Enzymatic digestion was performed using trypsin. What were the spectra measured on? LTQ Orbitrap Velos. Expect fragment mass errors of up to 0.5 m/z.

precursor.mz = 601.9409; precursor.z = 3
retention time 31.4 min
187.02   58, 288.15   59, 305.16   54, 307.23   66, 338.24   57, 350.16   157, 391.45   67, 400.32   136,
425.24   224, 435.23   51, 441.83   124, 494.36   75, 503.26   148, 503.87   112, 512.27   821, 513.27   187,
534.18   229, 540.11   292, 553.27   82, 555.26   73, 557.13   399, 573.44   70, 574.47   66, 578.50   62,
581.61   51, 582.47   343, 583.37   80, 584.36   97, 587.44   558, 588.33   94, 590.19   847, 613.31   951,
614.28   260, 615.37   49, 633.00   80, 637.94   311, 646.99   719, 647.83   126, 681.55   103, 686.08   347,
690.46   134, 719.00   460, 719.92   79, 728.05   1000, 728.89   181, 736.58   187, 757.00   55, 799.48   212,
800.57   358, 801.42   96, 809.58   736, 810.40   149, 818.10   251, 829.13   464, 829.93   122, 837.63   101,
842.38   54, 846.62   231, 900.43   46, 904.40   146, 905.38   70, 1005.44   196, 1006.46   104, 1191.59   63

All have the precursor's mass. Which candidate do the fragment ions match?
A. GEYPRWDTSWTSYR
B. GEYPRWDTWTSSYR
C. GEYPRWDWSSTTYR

B, which is GEYPRWDTWTSSYR. Matched ions (b and y): 13 for A, 18 for B and 9 for C.

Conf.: very high, 99%
Matched peaks:
187.02	b2
307.23	y5(2+)
338.24	y2
350.16	b3
400.32	y6(2+)
425.24	y3
441.83	y7-18(2+)
503.26	b8(2+)
512.27	y4
513.27	y4 isotope
540.11	y12(3+)
587.44	b9-18(2+)
613.31	y5
614.28	y5 isotope
637.94	b10-18(2+)
646.99	b10(2+)
681.55	b11-18(2+)
690.46	b11(2+)
719.00	y11-18(2+)
728.05	y11(2+)
799.48	y6
800.57	y12-18(2+)
809.58	y12(2+)
900.43	y7
904.40	b7
905.38	b7 isotope
1005.44	b8
1006.46	b8 isotope
1191.59	b9